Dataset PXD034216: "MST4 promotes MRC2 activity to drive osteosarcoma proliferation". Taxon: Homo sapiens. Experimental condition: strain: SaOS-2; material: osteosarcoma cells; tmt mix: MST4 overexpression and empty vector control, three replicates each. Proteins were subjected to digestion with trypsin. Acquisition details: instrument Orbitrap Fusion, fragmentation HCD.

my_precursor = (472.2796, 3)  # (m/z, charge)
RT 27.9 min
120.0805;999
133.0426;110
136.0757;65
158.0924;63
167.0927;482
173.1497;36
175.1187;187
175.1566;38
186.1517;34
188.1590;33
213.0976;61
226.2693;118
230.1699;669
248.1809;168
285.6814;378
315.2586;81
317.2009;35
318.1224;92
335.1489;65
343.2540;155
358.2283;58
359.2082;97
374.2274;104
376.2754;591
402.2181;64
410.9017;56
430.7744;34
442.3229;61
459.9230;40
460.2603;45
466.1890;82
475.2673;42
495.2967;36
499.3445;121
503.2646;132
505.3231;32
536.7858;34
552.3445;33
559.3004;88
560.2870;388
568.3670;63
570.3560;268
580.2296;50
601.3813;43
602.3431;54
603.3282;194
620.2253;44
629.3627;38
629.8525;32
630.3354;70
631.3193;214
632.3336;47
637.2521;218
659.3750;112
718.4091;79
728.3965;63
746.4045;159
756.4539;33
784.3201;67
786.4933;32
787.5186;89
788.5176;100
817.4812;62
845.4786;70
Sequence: [TMT6plex]-IVGC[Carbamidomethyl]SVH[Carbamidomethyl]K[TMT6plex]
Estimated confidence: strong, 90%
Also possible: none in contention
Modifications: a TMT 6/10/11-plex tag on the N-terminus, carbamidomethylation on C4, carbamidomethylation on H7 and a TMT 6/10/11-plex tag on K8; Elemental formula: C56[13C]8H109N15[15N]2O16S; Error: +0.1 ppm; Explained intensity: 37%; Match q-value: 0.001
Fragment assignments:
120.0805;999 unknown
133.0426;110 imm C(cam)
136.0757;65 unknown
158.0924;63 unknown
167.0927;482 unknown
173.1497;36 unknown
175.1187;187 unknown
175.1566;38 unknown
186.1517;34 unknown
188.1590;33 unknown
213.0976;61 unknown
226.2693;118 unknown
230.1699;669 intact tag
248.1809;168 unknown
285.6814;378 y(2)(2+)
315.2586;81 a(1)
317.2009;35 unknown
318.1224;92 unknown
335.1489;65 unknown
343.2540;155 b(1)
358.2283;58 unknown
359.2082;97 unknown
374.2274;104 unknown
376.2754;591 y(1)
402.2181;64 unknown
410.9017;56 unknown
430.7744;34 unknown
442.3229;61 b(2)
459.9230;40 unknown
460.2603;45 unknown
466.1890;82 unknown
475.2673;42 unknown
495.2967;36 unknown
499.3445;121 b(3)
503.2646;132 unknown
505.3231;32 unknown
536.7858;34 unknown
552.3445;33 y(2)-18
559.3004;88 unknown
560.2870;388 unknown
568.3670;63 unknown
570.3560;268 y(2)
580.2296;50 unknown
601.3813;43 unknown
602.3431;54 unknown
603.3282;194 unknown
620.2253;44 unknown
629.3627;38 unknown
629.8525;32 unknown
630.3354;70 unknown
631.3193;214 unknown
632.3336;47 unknown
637.2521;218 unknown
659.3750;112 b(4)
718.4091;79 a(5)
728.3965;63 b(5)-18
746.4045;159 b(5)
756.4539;33 y(4)
784.3201;67 unknown
786.4933;32 unknown
787.5186;89 unknown
788.5176;100 unknown
817.4812;62 a(6)
845.4786;70 b(6)